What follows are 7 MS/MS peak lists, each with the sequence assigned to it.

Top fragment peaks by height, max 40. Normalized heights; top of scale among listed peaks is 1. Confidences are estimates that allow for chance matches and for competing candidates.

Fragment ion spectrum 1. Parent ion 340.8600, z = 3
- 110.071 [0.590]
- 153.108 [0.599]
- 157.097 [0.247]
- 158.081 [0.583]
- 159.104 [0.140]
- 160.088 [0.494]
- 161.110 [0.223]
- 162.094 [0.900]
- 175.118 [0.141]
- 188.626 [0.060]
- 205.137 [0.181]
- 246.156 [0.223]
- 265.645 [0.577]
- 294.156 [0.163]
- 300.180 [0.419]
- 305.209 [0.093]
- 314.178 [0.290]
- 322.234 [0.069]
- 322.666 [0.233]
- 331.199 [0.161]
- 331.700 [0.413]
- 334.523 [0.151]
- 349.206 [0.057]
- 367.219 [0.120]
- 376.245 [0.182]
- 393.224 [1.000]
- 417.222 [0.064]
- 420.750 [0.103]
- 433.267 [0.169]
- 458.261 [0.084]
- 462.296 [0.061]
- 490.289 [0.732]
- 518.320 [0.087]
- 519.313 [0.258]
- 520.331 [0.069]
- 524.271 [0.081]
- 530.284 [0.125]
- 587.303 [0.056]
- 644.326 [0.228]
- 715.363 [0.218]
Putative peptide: [iTRAQ8plex]-AGGHFAR isolated at M+1
Match probability: 99%
What each peak is:
| m/z | ion |
|---|---|
| 175.12 | y1 +R |
| 246.16 | y2 +A |
| 393.22 | y3 +F |
| 530.28 | y4 +H |
| 265.65 | y4(2+) |
| 587.30 | y5 +G |
| 294.16 | y5(2+) |
| 644.33 | y6 +G |
| 322.67 | y6(2+) |
| 376.25 | b1 +[iTRAQ8plex]-A |
| 433.27 | b2 +G |
| 490.29 | b3 +G |
| 314.18 | b4(2+) +H |
| 462.30 | a3 |
| 334.52 | precursor-H2O(3+) |
| 110.07 | immonium H |

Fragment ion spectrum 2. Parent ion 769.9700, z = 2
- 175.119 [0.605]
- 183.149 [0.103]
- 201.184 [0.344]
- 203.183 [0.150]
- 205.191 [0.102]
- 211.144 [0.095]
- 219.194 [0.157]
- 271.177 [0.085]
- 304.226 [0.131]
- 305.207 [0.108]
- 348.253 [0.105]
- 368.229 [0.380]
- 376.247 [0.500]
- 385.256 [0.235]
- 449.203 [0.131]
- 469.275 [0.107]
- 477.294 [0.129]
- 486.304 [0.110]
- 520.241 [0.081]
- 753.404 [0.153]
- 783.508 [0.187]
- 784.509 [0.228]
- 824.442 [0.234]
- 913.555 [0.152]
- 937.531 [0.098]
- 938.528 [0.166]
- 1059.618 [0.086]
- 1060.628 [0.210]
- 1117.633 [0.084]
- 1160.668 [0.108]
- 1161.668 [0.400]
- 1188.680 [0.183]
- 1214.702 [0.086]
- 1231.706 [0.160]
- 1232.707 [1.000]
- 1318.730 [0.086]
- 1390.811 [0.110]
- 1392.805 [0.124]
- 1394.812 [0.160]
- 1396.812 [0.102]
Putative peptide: [iTRAQ8plex]-ATFEALITPLR isolated at M+3
Match probability: 99%
What each peak is:
| m/z | ion |
|---|---|
| 175.12 | y1 +R |
| 385.26 | y3 +PL |
| 486.30 | y4 +T |
| 783.51 | y7 +ALI |
| 1059.62 | y9 +FE |
| 1160.67 | y10 +T |
| 376.25 | b1 +[iTRAQ8plex]-A |
| 477.29 | b2 +T |
| 753.40 | b4 +FE |
| 824.44 | b5 +A |
| 937.53 | b6 +L |
| 271.18 | y2-NH3 |
| 368.23 | y3-NH3 |
| 469.28 | y4-NH3 |
| 348.25 | a1 |
| 183.15 | internal PL-CO |
| 211.14 | internal PL |
| 449.20 | internal TFEA |
| 784.51 | y7 isotope |
| 938.53 | b6 isotope |
| 1060.63 | y9 isotope |
| 1161.67 | y10 isotope |

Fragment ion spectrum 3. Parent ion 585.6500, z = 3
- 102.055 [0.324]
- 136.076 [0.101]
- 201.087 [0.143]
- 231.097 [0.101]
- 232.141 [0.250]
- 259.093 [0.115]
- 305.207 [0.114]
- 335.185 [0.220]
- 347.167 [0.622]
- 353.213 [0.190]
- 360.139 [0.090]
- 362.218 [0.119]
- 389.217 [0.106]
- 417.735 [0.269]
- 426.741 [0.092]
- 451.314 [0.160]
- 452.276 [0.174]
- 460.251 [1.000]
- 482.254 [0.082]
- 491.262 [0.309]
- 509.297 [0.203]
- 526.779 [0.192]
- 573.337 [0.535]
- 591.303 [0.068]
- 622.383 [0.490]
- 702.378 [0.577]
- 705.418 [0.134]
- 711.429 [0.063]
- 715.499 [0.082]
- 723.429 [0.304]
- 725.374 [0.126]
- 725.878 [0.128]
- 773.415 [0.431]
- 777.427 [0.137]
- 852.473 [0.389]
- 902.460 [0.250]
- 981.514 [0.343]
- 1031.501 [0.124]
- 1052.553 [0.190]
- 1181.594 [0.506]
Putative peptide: [iTRAQ8plex]-FGLTEEAEIIN[Deamidated]GR isolated at M+1
Match probability: 90%
What each peak is:
| m/z | ion |
|---|---|
| 232.14 | y2 +GR |
| 347.17 | y3 +N[Deamidated] |
| 460.25 | y4 +I |
| 573.34 | y5 +I |
| 702.38 | y6 +E |
| 773.42 | y7 +A |
| 902.46 | y8 +E |
| 1031.50 | y9 +E |
| 452.28 | b1 +[iTRAQ8plex]-F |
| 509.30 | b2 +G |
| 622.38 | b3 +L |
| 723.43 | b4 +T |
| 852.47 | b5 +E |
| 981.51 | b6 +E |
| 1052.55 | b7 +A |
| 1181.59 | b8 +E |
| 705.42 | b4-H2O |
| 201.09 | internal EA |
| 231.10 | internal TE |
| 259.09 | internal EE |
| 360.14 | internal TEE |
| 102.06 | immonium E |

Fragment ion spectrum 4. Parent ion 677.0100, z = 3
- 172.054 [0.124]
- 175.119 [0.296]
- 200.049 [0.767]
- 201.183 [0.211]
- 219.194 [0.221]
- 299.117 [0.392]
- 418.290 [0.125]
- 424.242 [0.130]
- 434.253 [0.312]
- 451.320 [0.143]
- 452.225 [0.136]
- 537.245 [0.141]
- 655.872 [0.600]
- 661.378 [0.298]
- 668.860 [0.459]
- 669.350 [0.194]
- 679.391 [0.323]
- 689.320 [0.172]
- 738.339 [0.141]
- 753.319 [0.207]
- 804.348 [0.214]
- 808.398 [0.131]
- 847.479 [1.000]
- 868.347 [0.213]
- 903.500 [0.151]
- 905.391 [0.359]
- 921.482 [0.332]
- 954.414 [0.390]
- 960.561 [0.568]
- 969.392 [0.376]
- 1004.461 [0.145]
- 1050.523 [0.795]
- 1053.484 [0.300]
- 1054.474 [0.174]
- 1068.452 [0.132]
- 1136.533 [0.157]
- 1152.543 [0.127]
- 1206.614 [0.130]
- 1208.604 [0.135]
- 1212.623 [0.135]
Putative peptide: [iTRAQ8plex]-LSSSPAIVTDSESGAM[Oxidation]R isolated at M+1
Match probability: 99%
What each peak is:
| m/z | ion |
|---|---|
| 175.12 | y1 +R |
| 537.25 | y5 |
| 753.32 | y7 +SE |
| 868.35 | y8 +D |
| 969.39 | y9 +T |
| 1068.45 | y10 +V |
| 418.29 | b1 +[iTRAQ8plex]-L |
| 679.39 | b4 +SSS |
| 847.48 | b6 +PA |
| 960.56 | b7 +I |
| 689.32 | y7-CH4SO |
| 804.35 | y8-CH4SO |
| 905.39 | y9-CH4SO |
| 1004.46 | y10-CH4SO |
| 661.38 | b4-H2O |

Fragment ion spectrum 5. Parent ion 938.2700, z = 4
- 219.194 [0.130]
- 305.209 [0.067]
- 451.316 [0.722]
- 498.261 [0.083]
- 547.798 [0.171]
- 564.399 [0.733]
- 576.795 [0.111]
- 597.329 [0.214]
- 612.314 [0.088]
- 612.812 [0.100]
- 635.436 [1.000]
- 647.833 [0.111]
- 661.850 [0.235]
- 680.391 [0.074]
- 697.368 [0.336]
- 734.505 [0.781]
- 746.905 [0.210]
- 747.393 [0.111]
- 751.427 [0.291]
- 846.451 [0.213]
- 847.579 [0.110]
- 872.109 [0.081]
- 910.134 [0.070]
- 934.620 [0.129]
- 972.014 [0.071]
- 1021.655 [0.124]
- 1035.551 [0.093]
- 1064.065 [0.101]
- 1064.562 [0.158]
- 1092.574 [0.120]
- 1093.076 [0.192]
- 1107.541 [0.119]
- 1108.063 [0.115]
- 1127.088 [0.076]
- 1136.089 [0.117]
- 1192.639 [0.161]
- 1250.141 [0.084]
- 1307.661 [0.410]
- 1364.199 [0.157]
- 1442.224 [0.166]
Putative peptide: [iTRAQ8plex]-DLFAPM[Oxidation]VVEAVQALHQGGSLDDLSSLVAIK[iTRAQ8plex] isolated at M+2
Match probability: 98%
What each peak is:
| m/z | ion |
|---|---|
| 451.32 | y1 +K[iTRAQ8plex] |
| 564.40 | y2 +I |
| 635.44 | y3 +A |
| 734.51 | y4 +V |
| 934.62 | y6 +SL |
| 1021.66 | y7 +S |
| 680.39 | b3 +[iTRAQ8plex]-DLF |
| 751.43 | b4 +A |
| 1035.55 | b16(2+) |
| 1064.07 | b17(2+) +G |
| 1092.57 | b18(2+) +G |
| 1136.09 | b19(2+) +S |
| 1192.64 | b20(2+) +L |
| 1250.14 | b21(2+) +D |
| 1307.66 | b22(2+) +D |
| 1364.20 | b23(2+) +L |
| 1127.09 | b19-H2O(2+) |
| 1442.22 | b25-H2O(2+) |
| 1064.56 | b17(2+) isotope |
| 1093.08 | b18(2+) isotope |

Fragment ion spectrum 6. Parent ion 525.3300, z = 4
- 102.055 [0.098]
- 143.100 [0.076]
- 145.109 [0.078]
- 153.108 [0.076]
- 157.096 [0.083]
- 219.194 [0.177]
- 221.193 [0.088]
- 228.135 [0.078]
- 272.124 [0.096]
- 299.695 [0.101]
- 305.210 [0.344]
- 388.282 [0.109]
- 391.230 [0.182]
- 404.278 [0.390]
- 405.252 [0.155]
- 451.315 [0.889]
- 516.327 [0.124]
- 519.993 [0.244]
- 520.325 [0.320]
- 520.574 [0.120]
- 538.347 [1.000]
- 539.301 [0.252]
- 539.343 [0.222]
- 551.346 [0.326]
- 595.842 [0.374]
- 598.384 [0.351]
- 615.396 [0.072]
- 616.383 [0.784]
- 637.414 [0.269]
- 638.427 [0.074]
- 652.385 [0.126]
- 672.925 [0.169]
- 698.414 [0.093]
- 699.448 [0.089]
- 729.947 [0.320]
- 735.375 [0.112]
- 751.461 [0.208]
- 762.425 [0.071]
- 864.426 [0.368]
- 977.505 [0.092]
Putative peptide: [iTRAQ8plex]-VFFTK[iTRAQ8plex]LNVSK[iTRAQ8plex] isolated at M+3
Match probability: 99%
What each peak is:
| m/z | ion |
|---|---|
| 451.32 | y1 +K[iTRAQ8plex] |
| 538.35 | y2 +S |
| 637.41 | y3 +V |
| 751.46 | y4 +N |
| 699.45 | y7(2+) +TK[iTRAQ8plex]L |
| 404.28 | b1 +[iTRAQ8plex]-V |
| 551.35 | b2 +F |
| 698.41 | b3 +F |
| 616.38 | b5(2+) +TK[iTRAQ8plex] |
| 672.93 | b6(2+) +L |
| 729.95 | b7(2+) +N |
| 520.33 | precursor-NH3(4+) |
| 228.14 | internal LN |
| 305.21 | intact tag |
| 520.57 | precursor-NH3(4+) isotope |

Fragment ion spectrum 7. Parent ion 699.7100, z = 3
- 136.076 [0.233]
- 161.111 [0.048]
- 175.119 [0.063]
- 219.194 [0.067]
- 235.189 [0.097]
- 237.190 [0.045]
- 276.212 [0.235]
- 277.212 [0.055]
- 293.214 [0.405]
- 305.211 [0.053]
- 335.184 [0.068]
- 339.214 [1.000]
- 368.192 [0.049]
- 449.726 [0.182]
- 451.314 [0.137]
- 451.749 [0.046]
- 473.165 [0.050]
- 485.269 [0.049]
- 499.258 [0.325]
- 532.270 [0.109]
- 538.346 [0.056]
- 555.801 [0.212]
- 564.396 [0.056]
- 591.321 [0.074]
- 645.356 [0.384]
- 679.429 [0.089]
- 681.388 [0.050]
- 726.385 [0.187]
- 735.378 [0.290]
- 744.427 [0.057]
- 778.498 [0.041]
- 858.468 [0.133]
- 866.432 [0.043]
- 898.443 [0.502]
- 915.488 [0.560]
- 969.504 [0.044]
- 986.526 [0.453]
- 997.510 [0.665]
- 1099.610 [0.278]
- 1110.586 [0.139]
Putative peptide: [iTRAQ8plex]-SEVDYVIAGNVIQ[Deamidated]EVR isolated at M+1
Match probability: 85%
What each peak is:
| m/z | ion |
|---|---|
| 175.12 | y1 +R |
| 532.27 | y4 +Q[Deamidated]EV |
| 645.36 | y5 +I |
| 744.43 | y6 +V |
| 858.47 | y7 +N |
| 915.49 | y8 +G |
| 986.53 | y9 +A |
| 1099.61 | y10 +I |
| 735.38 | b4 |
| 898.44 | b5 +Y |
| 997.51 | b6 +V |
| 1110.59 | b7 +I |
| 969.50 | y9-NH3 |
| 591.32 | y11-NH3(2+) |
| 136.08 | immonium Y |
| 305.21 | intact tag |

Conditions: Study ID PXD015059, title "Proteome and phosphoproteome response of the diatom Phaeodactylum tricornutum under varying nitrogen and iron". Organism of origin: Phaeodactylum tricornutum. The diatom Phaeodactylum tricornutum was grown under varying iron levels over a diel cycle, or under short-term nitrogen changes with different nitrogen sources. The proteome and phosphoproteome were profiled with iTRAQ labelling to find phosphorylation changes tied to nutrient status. Digested with trypsin. These spectra were measured on LTQ Orbitrap Velos.